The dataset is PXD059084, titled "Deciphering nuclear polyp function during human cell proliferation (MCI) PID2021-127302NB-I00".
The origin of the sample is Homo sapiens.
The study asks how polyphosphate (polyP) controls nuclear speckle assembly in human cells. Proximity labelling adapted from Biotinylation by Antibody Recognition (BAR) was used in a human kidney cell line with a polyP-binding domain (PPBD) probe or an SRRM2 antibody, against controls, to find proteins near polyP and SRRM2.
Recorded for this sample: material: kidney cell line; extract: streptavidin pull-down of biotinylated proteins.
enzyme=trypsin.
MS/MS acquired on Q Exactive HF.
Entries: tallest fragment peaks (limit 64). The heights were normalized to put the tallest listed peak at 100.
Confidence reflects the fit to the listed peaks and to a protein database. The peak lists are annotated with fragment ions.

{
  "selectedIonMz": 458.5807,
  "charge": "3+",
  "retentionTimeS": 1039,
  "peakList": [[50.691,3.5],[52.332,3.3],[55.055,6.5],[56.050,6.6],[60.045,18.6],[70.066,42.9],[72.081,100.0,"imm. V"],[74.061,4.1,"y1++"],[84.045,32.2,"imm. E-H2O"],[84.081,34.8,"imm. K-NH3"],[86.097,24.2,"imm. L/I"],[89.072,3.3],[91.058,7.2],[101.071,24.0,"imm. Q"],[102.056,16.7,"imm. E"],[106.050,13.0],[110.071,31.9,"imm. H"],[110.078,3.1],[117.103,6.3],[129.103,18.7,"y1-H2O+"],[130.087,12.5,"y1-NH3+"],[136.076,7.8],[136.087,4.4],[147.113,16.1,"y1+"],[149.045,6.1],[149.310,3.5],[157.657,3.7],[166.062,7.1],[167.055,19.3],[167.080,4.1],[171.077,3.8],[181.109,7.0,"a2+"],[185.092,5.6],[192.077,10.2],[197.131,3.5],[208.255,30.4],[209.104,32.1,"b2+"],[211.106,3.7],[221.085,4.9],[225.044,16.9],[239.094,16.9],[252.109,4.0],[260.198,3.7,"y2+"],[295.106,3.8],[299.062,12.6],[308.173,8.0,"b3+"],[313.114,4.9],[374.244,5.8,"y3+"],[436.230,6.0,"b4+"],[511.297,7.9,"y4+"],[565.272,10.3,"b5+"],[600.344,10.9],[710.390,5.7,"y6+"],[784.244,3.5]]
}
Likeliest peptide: AHVQEVAQHNLK [secure]
Molecular formula: C59H96N20O18
Calculated monoisotopic mass: 1372.7211 Da
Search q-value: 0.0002
Protein match: Kinectin (KTN1, Q86UP2)
Protein positions: 909-920
Organism: Homo sapiens
Residues whose order the peaks leave open: A1-H2, A7-Q8